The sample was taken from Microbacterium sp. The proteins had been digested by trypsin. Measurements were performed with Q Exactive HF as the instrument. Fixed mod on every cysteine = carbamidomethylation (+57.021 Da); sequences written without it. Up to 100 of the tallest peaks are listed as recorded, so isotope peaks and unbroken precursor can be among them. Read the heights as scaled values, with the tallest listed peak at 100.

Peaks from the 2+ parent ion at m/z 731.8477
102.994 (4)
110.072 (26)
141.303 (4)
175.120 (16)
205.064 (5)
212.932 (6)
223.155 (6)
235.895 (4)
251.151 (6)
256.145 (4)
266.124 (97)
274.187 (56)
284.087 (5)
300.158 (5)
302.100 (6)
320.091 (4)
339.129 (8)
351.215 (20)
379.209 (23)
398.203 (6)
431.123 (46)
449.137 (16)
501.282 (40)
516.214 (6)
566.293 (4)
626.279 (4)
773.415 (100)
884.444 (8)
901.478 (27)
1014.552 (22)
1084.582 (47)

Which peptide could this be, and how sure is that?
EDGM[Oxidation]IQPSSIDVR
ID confidence: confident

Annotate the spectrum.
* 175.120 = y1
* 274.187 = y2
* 773.415 = y7
* 901.478 = y8
* 1014.552 = y9
* 302.100 = b3
* 449.137 = b4
* 884.444 = y8-NH3
* 284.087 = b3-H2O
* 431.123 = b4-H2O
* 626.279 = b6-CH4SO
* 205.064 = internal-GM[Oxidation]
* 320.091 = internal-DGM[Oxidation]

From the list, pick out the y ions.
y1, y2, y7, y8 and y9.

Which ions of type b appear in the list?
b3 and b4.

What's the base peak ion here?
You are looking at y7 at m/z 773.415, which corresponds to the last 7 residues (PSSIDVR), charge 1+.

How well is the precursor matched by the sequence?
+2.7 ppm, based on a calculated m/z of 731.8458.